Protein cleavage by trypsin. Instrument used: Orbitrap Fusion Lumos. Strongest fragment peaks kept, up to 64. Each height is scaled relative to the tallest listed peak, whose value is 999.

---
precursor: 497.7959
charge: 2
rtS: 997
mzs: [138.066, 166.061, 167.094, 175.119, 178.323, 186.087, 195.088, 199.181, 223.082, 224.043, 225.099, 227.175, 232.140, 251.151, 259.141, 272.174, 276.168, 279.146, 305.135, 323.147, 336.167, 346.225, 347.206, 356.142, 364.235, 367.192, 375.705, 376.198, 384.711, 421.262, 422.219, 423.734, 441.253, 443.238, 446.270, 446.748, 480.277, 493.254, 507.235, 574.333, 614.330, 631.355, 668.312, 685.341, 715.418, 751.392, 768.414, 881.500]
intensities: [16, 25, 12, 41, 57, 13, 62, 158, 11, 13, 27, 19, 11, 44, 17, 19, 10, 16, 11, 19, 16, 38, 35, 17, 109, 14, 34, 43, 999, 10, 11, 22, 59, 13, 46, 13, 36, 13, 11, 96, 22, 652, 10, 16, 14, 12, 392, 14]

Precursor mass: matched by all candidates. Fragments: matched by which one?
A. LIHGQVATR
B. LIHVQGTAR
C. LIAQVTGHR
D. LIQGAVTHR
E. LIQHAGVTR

Answer: A
Match counts for b and y ions: 13 for A, 9 for B, 6 for C, 6 for D and 7 for E.

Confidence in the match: 0.99
What each peak is: 175.119: y1 | 276.168: y2 | 347.206: y3 | 446.270: y4 | 574.333: y5 | 631.355: y6 | 768.414: y7 | 384.711: y7++ | 881.500: y8 | 441.253: y8++ | 227.175: b2 | 364.235: b3 | 421.262: b4 | 259.141: y2-NH3 | 614.330: y6-NH3 | 751.392: y7-NH3 | 375.705: y7-H2O++ | 376.198: y7-NH3++ | 346.225: b3-H2O | 199.181: a2 | 167.094: internal HG-CO | 186.087: internal GQ | 195.088: internal HG | 251.151: internal IH | 323.147: internal HGQ | 422.219: internal HGQV